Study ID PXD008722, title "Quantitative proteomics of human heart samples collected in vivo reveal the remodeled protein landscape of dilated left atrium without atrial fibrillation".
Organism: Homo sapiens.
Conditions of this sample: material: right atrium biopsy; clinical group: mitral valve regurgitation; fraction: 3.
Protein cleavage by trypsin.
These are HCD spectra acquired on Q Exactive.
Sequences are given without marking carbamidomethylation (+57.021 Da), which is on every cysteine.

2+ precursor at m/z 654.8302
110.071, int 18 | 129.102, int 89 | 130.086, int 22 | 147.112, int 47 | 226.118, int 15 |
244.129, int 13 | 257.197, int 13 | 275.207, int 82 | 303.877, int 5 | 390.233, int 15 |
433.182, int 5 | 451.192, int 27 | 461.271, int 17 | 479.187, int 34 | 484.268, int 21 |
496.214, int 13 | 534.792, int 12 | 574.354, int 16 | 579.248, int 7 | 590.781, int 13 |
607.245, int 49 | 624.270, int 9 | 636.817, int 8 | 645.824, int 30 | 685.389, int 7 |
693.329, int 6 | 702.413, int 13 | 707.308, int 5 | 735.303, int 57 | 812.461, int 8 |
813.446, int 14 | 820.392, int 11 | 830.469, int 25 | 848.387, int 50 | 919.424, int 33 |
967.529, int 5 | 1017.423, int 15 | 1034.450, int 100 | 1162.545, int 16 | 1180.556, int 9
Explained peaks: y1 +K 147.112 | y2 +K 275.207 | y3 +D 390.233 | y4 +A 461.271 | y5 +L 574.354 | y6 +Q 702.413 | y7 +Q 830.469 | y8 +H 967.529 | y8^2+ 484.268 | y9^2+ +T 534.792 | b4 479.187 | b5 +Q 607.245 | b6 +Q 735.303 | b7 +L 848.387 | b8 +A 919.424 | b9 +D 1034.450 | b10 +K 1162.545 | y1-18 129.102 | y1-17 130.086 | y2-18 257.197 | y6-17 685.389 | y7-18 812.461 | y7-17 813.446 | b9-17 1017.423 | a4 451.192 | a5 579.248 | a6 707.308 | a7 820.392 | precursor-18^2+ 645.824 | int. DK 244.129 | int. ETHQ 496.214 | imm. H 110.071
Shortlist:
#1 [-17.0265]-QETHQQLADKK (99%)
Modified residues: cyclisation to pyroglutamate on the N-terminus
Chemical formula: C55H89N17O20
Theoretical neutral mass: 1307.6470 Da
Error: -0.9 ppm
Share of listed intensity explained: 93%
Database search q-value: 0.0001
Species: Homo sapiens
Stretches of unproven order: Q1-E2